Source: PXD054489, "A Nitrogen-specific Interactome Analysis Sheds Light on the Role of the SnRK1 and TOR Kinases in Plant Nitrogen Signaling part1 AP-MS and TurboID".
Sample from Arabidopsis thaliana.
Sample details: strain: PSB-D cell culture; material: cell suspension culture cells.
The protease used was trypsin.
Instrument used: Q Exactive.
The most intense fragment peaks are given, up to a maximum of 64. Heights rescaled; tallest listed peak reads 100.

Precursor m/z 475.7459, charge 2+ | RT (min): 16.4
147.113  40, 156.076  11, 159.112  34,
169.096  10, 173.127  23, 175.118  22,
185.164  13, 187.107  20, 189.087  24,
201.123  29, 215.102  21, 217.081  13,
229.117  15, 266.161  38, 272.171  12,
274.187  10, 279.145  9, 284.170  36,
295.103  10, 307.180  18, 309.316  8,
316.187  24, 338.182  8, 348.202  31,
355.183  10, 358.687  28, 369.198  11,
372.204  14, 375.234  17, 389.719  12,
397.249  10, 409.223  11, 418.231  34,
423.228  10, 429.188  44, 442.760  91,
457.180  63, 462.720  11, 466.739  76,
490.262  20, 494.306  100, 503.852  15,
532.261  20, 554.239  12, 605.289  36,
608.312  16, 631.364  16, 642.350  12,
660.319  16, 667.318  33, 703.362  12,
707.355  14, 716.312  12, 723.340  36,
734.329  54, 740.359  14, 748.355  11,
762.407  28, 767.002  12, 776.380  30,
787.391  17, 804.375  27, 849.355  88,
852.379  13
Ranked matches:
1) DGFHPIHK, 99%
Modified residues: none
Chemical formula: C44H63N13O11
Theoretical neutral mass: 949.4770 Da
Intensity explained: 39%
Bonds covered: 7 of 7
Observed mass: 949.477 Da
Order not shown by the fragments: none
Labelled peaks: 147.113 is y1; 266.161 is y2-H2O; 284.170 is y2; 316.187 is y5^2; 348.202 is HPI internal; 389.719 is y6^2; 418.231 is y7^2; 429.188 is a4; 457.180 is b4; 466.739 is parent-H2O^2; 494.306 is y4; 554.239 is b5; 631.364 is y5; 667.318 is b6; 776.380 is a7; 804.375 is b7